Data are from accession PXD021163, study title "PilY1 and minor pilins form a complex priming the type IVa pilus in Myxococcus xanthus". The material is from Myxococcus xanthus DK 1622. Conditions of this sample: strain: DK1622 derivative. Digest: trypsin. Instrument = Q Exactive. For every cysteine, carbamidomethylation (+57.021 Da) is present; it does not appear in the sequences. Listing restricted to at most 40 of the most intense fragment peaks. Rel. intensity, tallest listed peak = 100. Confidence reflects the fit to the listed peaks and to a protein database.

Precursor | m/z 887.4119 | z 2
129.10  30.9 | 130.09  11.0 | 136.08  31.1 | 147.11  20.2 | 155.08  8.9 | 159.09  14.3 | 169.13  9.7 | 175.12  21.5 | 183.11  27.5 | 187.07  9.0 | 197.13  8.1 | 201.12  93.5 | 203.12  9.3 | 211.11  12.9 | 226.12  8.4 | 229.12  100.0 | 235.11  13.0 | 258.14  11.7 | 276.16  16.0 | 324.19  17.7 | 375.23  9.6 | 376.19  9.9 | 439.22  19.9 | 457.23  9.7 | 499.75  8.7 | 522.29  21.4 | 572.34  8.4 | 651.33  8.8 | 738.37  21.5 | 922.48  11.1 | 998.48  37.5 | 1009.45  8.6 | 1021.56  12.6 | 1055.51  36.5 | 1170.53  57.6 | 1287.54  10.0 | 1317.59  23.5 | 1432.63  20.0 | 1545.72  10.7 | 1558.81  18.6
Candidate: EVLDFN[+0.9840]GPYSEFVEK, almost certain, 99%
PTMs: deamidation on N6
Chemical formula: C82H116N16O28
Calculated mass: 1772.8145 Da
Cleavages seen: 12 of 14
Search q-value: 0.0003
Taxon: Myxococcus xanthus
Observed mass: 1772.809 Da
Annotation: y1-H2O = 129.10; y1-NH3 = 130.09; immonium Y = 136.08; y1 = 147.11; int. GP = 155.08; a2 = 201.12; b2-H2O = 211.11; b2 = 229.12; y2-H2O = 258.14; y2 = 276.16; b3-H2O = 324.19; y3 = 375.23; int. LDF = 376.19; b4-H2O = 439.22; b4 = 457.23; y8++ = 499.75; y4 = 522.29; y5 = 651.33; y6 = 738.37; y8 = 998.48; y9 = 1055.51; y10 = 1170.53; y11 = 1317.59; y12 = 1432.63; y13 = 1545.72